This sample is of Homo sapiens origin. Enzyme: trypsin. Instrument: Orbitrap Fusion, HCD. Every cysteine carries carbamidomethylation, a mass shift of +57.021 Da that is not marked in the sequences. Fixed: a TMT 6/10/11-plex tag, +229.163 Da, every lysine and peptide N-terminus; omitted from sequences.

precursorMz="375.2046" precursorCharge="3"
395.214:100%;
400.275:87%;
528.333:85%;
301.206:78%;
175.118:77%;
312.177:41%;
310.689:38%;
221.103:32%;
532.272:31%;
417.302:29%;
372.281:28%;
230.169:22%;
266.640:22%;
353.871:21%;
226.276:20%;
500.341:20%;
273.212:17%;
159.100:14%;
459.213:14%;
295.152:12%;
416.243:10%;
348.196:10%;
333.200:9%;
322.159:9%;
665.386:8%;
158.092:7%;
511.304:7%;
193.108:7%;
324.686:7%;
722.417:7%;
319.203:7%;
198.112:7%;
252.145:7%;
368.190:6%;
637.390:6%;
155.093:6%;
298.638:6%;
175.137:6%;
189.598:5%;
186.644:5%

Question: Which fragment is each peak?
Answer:
- y3-CH4SO+, 395.214
- b2+, 400.275
- b3+, 528.333
- b1+, 301.206
- y1+, 175.118
- y2+, 312.177
- y4-CH4SO+, 532.272
- a2+, 372.281
- tag ion, 230.169
- y4-CH4SO++, 266.640
- parent-CH4SO+++, 353.871
- a3+, 500.341
- a1+, 273.212
- y3+, 459.213
- y2-NH3+, 295.152
- b4++, 333.200
- b4+, 665.386
- y1-NH3+, 158.092
- b3-NH3+, 511.304
- b4-NH3++, 324.686
- y4++, 298.638

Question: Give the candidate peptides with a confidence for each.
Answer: AVQHM(+15.99)HR (confidence 99%)